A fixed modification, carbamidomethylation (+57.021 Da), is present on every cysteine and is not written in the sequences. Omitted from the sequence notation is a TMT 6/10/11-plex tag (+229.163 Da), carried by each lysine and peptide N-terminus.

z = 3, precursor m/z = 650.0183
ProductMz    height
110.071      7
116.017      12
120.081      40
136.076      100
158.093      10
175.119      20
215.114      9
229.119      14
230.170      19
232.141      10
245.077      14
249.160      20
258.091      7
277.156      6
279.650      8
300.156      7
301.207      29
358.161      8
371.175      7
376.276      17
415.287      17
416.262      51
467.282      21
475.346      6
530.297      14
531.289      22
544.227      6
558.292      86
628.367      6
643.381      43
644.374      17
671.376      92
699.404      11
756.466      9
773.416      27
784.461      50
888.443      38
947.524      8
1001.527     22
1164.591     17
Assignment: APCIIYIDEIDAIGR
Probability: 0.99
Modified residues: only the fixed ones
Precursor error: -0.4 ppm
Bonds covered: 12 of 14
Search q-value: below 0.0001
Protein: EG:100G10.7 protein (Spg7, O76867)
Position in protein: 433-447
Precursor neutral mass: 1947.033 Da
Ion assignments:
| m/z | ion |
|---|---|
| 136.076 | imm(Y) |
| 671.376 | b4+ |
| 558.292 | b3+ |
| 416.262 | y4+ |
| 784.461 | b5+ |
| 643.381 | a4+ |
| 888.443 | y8+ |
| 301.207 | b1+ |
| 773.416 | y7+ |
| 1001.527 | y9+ |
| 531.289 | y5+ |
| 175.119 | y1+ |
| 249.160 | internal-IY-CO |
| 230.170 | whole tag |
| 1164.591 | y10+ |
| 644.374 | y6+ |
| 229.119 | internal-ID |
| 530.297 | a3+ |
| 245.077 | internal-DE |
| 232.141 | y2+ |
| 158.093 | y1-NH3+ |
| 756.466 | a5+ |
| 215.114 | y2-NH3+ |
| 947.524 | b6+ |
| 358.161 | internal-IDE |
| 371.175 | internal-PCI |
| 300.156 | internal-IDA |
| 258.091 | internal-PC |
| 277.156 | internal-IY |

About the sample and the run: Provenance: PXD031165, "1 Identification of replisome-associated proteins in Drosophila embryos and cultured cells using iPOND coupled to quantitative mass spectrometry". Sample organism: Drosophila melanogaster. Sample conditions: extract: iPOND streptavidin pull-down of EdU-labelled nascent chromatin; multiplexed conditions: EdU pulse and thymidine chase replicates. Digestion: trypsin. The fragments were produced by HCD.